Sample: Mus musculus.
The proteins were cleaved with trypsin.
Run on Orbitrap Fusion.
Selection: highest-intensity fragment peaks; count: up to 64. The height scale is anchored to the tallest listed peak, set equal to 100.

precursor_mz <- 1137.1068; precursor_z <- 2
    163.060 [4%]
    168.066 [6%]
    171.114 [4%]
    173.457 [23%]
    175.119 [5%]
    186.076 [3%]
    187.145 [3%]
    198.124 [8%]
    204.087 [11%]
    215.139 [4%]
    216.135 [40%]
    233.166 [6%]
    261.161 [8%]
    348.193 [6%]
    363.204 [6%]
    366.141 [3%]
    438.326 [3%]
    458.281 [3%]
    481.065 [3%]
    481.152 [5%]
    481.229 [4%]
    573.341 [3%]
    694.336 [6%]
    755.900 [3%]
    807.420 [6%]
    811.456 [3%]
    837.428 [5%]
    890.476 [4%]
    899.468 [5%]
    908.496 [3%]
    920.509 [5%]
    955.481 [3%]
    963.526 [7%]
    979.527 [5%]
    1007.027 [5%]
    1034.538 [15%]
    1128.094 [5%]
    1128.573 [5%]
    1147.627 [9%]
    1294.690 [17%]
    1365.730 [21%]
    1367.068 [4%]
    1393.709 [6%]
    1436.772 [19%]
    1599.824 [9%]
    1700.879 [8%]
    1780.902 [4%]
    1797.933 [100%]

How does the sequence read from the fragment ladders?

Precursor m/z 1137.1068, charge 2+, neutral mass 2272.199 Da.

y ions read from the C-terminal end; the starting point is water plus a proton (19.018):
y1 175.119: +156.101 = R
y? 694.336: +519.217 = a stretch that the mass alone does not identify
y? 807.420: +113.084 = L/I
y? 920.509: +113.089 = L/I
y? 1034.538: +114.029 = N
y? 1147.627: +113.089 = L/I
y? 1294.690: +147.063 = F
y? 1365.730: +71.040 = A
y? 1436.772: +71.042 = A
y? 1599.824: +163.052 = Y
y? 1700.879: +101.055 = T
y? 1797.933: +97.054 = P
Mass difference, last y ion to MH+: 475.27 = a stretch that the mass alone does not identify

b ions read from the N-terminal end; the starting point is a proton (1.007):
b2 261.161: +260.154 = a mass that would fit F + L/I
b3 348.193: +87.032 = S
b5 573.341: +225.148 = a mass that would fit K + P
b? 908.496: +335.155 = a stretch that the mass alone does not identify
b? 979.527: +71.031 = A

Given the precursor mass, the b ion at 348.193 and the y ion at 1797.933 break bonds that are 128.09 apart: K

Combined: [260.154 Da]SKPTYAAFLNLL[519.217 Da]R. These steps give only the mass of each gap. Any L could be I.

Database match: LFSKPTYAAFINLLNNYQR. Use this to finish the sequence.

Gap 260.154 -> LF (260.152)
Gap 519.217 -> NNYQ (519.208)
Peptide mass: 2272.200 Da (calculated).

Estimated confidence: 99%
Peak identities: {"175.119": "y1 +R", "694.336": "y5", "807.420": "y6 +L", "920.509": "y7 +L", "1034.538": "y8 +N", "1147.627": "y9 +I", "1294.690": "y10 +F", "1365.730": "y11 +A", "1436.772": "y12 +A", "1599.824": "y13 +Y", "1700.879": "y14 +T", "1797.933": "y15 +P", "899.468": "y15++", "963.526": "y16++ +K", "1007.027": "y17++ +S", "261.161": "b2 +LF", "348.193": "b3 +S", "573.341": "b5 +KP", "908.496": "b8 +TYA", "979.527": "b9 +A", "1780.902": "y15-NH3", "458.281": "b4-H2O", "890.476": "b8-H2O", "233.166": "a2", "1128.094": "precursor-H2O++", "198.124": "internal-SK-H2O", "216.135": "internal-SK", "363.204": "internal-FSK"}